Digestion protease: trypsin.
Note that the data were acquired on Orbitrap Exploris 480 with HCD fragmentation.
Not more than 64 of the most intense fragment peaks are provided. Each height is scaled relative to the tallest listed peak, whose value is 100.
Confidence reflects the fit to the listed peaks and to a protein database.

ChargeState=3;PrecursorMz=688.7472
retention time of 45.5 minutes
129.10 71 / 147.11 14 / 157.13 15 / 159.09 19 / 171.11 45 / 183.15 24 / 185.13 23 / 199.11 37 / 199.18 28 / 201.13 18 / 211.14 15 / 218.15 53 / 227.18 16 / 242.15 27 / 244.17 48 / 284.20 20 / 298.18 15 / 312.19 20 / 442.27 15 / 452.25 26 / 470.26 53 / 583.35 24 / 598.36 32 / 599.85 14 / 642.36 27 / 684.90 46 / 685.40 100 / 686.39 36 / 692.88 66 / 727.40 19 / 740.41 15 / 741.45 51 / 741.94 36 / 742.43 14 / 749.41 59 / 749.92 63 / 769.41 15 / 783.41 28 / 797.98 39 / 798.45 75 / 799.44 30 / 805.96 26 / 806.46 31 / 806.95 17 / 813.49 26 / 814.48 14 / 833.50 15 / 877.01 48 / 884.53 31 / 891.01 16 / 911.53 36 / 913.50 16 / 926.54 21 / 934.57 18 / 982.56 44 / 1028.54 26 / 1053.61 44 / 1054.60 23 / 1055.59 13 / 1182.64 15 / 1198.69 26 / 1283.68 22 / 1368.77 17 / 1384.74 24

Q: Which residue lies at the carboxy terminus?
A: Residue: lysine (K).

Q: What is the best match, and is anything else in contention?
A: TPLSAIIGLSNLAKPLAADAK (99%)

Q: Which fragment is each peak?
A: y7 = 685.40 | y1-18 = 129.10 | b5 = 470.26 | y2 = 218.15 | y15(2+) = 741.45 | y18(2+) = 877.01 | y14(2+) = 684.90 | a2 = 171.11 | y16(2+) = 797.98 | b2 = 199.11 | y9 = 884.53 | b5-18 = 452.25 | y12 = 1198.69 | y8 = 813.49 | b6 = 583.35 | a3 = 284.20 | b3 = 312.19 | y2-17 = 201.13 | y14 = 1368.77 | a5 = 442.27 | internal PLS = 298.18 | y17(2+) = 833.50 | y12(2+) = 599.85 | y1 = 147.11
Likely interfering peptide: IALQNSSSVAGLLLTTEAAIAEKPEPK/4 at m/z 688.64, with b2 = 185.13 | y2 = 244.17 | y5 = 598.36 | y6 = 727.40 | y8 = 911.53 | y9 = 982.56 | b11 = 1028.54 | y11 = 1182.64 | y13 = 1384.74